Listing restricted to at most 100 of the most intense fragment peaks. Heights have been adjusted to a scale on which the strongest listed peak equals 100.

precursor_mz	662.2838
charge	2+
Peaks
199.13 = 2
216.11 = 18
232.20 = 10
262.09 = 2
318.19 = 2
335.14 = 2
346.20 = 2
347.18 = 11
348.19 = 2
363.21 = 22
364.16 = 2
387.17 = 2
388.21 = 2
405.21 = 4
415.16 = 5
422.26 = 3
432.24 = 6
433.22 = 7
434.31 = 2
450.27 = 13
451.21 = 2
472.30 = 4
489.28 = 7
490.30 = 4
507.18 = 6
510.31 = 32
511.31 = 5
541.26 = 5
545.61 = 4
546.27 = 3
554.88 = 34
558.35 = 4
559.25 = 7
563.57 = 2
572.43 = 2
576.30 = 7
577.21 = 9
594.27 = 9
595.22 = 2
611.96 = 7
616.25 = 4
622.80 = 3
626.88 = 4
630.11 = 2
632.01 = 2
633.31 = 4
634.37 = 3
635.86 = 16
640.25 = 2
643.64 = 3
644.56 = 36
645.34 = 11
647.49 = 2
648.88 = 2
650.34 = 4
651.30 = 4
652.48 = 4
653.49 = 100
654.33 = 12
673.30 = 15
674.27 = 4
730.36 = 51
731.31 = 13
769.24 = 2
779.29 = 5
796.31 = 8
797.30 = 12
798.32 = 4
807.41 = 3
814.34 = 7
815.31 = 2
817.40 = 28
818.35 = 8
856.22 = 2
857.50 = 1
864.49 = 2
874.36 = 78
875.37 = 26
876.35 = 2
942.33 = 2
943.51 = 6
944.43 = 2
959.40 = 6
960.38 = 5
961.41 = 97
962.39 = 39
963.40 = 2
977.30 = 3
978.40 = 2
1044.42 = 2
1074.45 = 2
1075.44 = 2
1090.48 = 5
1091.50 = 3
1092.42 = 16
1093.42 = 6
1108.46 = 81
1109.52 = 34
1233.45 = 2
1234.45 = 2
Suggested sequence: TNFSGSGYYDGR
Conf.: almost certain
Could also be: none in contention
Mods: none
Calculated mass: 1322.5527 Da
Error: +0.2 ppm
Matched intensity: 80%
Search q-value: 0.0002
Species: Ceratopteris richardii
Neutral mass: 1322.553 Da
Residues the ladder does not order: T1-N2, G11-R12
Labelled peaks: 232.20 (y2) | 347.18 (y3) | 510.31 (y4) | 673.30 (y5) | 730.36 (y6) | 817.40 (y7) | 874.36 (y8) | 961.41 (y9) | 1108.46 (y10) | 554.88 (y10++) | 216.11 (b2) | 363.21 (b3) | 450.27 (b4) | 507.18 (b5) | 594.27 (b6) | 651.30 (b7) | 814.34 (b8) | 1092.42 (b10) | 1090.48 (y10-H2O) | 199.13 (b2-NH3) | 346.20 (b3-NH3) | 432.24 (b4-H2O) | 433.22 (b4-NH3) | 489.28 (b5-H2O) | 576.30 (b6-H2O) | 577.21 (b6-NH3) | 633.31 (b7-H2O) | 796.31 (b8-H2O) | 797.30 (b8-NH3) | 959.40 (b9-H2O) | 1074.45 (b10-H2O) | 1075.44 (b10-NH3) | 335.14 (a3) | 422.26 (a4) | 653.49 (p-H2O++) | 364.16 (b3 isotope) | 434.31 (b4-NH3 isotope) | 451.21 (b4 isotope) | 511.31 (y4 isotope) | 595.22 (b6 isotope) | 674.27 (y5 isotope) | 731.31 (y6 isotope) | 798.32 (b8-NH3 isotope) | 815.31 (b8 isotope) | 818.35 (y7 isotope) | 875.37 (y8 isotope) | 962.39 (y9 isotope) | 1093.42 (b10 isotope) | 1109.52 (y10 isotope)

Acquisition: The sample originates from Ceratopteris richardii. Experimental condition: run type: fraction series; material: frond extract; extract: native extract, size exclusion chromatography. Proteolysis was carried out with trypsin. For these measurements the instrument was Orbitrap Fusion. The fragment scans are low resolution (about ±0.5 m/z).